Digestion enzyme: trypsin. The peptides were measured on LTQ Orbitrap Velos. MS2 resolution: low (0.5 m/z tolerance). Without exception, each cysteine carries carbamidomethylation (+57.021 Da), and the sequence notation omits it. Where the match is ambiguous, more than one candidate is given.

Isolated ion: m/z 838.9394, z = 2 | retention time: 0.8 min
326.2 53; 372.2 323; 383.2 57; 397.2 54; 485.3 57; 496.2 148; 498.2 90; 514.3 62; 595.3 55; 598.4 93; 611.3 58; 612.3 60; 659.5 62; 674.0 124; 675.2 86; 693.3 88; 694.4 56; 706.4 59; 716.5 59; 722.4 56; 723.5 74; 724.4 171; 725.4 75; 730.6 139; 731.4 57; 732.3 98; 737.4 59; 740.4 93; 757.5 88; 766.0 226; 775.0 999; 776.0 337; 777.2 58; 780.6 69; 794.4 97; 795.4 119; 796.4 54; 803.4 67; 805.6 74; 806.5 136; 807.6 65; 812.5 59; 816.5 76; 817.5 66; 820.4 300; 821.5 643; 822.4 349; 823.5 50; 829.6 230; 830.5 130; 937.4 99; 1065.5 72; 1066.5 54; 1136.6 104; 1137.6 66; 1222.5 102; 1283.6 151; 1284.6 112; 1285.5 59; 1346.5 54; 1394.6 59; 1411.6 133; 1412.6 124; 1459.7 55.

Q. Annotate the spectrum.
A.
mz,ion
737.4,y6
937.4,y8
1065.5,y9
1136.6,y10
1283.6,y11
1411.6,y12
706.4,y12^2+
775.0,y13^2+
612.3,b5
740.4,b6
1346.5,b11
674.0,b11^2+
1459.7,b12
730.6,b12^2+
1394.6,y12-17
595.3,b5-17
722.4,b6-18
723.5,b6-17
766.0,b13^2+ or y13-18^2+
1066.5,y9 13C
1137.6,y10 13C
1284.6,y11 13C
1412.6,y12 13C

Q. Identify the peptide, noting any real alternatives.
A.
1) KHQFAQSLNYEIAK, high

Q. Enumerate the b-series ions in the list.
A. b5, b6, b11 and b12.

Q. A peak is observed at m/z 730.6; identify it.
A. For m/z 730.6, the assignment is b12^2+: the first 12 residues (KHQFAQSLNYEI), charge 2+.